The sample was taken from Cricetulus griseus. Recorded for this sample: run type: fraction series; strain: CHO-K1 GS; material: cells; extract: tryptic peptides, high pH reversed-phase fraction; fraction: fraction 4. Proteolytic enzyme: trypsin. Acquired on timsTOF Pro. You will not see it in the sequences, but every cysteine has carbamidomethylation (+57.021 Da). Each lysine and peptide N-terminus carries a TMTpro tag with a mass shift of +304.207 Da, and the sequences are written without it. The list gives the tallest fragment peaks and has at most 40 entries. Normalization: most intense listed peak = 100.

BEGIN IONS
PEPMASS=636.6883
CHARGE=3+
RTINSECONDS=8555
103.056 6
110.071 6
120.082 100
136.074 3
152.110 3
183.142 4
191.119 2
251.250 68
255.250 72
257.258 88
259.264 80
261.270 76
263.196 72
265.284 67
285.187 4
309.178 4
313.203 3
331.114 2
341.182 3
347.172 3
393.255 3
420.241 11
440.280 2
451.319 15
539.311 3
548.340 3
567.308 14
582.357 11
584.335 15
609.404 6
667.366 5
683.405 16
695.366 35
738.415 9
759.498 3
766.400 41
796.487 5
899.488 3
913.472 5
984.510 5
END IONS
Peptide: DFQAFAQLTMK
How sure: 99%
Theoretical neutral mass: 1907.0472 Da; Protein: Diphosphomevalonate decarboxylase (Mvd, G3GRT8); Position in protein: 249-259; Taxon: Cricetulus griseus; Order not fixed by the main ion series: none
Explained peaks: 120.082 imm(F), 347.172 FQA internal, 420.241 b1, 451.319 y1, 539.311 a2, 567.308 b2, 582.357 y2, 667.366 a3, 683.405 y3, 695.366 b3, 766.400 b4, 796.487 y4, 913.472 b5, 984.510 b6